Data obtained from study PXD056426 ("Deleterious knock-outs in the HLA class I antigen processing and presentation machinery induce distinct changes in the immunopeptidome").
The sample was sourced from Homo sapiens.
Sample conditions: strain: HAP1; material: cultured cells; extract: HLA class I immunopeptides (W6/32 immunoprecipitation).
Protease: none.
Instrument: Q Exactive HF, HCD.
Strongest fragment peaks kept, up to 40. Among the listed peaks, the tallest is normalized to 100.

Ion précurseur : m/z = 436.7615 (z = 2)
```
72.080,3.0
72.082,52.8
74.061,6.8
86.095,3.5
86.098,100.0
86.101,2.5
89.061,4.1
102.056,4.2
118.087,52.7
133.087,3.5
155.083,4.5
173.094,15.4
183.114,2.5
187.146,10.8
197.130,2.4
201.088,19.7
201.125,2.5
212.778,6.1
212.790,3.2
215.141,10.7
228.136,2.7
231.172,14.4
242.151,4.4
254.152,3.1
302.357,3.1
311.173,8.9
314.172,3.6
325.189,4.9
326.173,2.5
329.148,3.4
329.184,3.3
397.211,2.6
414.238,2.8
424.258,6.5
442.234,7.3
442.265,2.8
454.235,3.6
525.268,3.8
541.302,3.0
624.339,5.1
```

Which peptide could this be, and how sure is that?
AEIGAVTLV
Estimated confidence: very high, 99%
Other contenders: nothing close

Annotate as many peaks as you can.
72.080 (imm. V), 74.061 (imm. T), 86.098 (imm. L/I), 102.056 (imm. E), 118.087 (y1), 173.094 (a2), 183.114 (internal VT-H2O), 187.146 (internal TL-CO), 197.130 (internal TL-H2O), 201.088 (b2), 201.125 (internal VT), 215.141 (internal TL), 228.136 (internal GAV), 231.172 (y2), 242.151 (internal IGA), 314.172 (b3), 329.184 (internal GAVT), 414.238 (a5), 442.234 (b5), 541.302 (b6), 624.339 (b7-H2O)

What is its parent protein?
tRNA-splicing endonuclease subunit Sen34 (TSEN34, Q9BSV6), residues 61 to 69.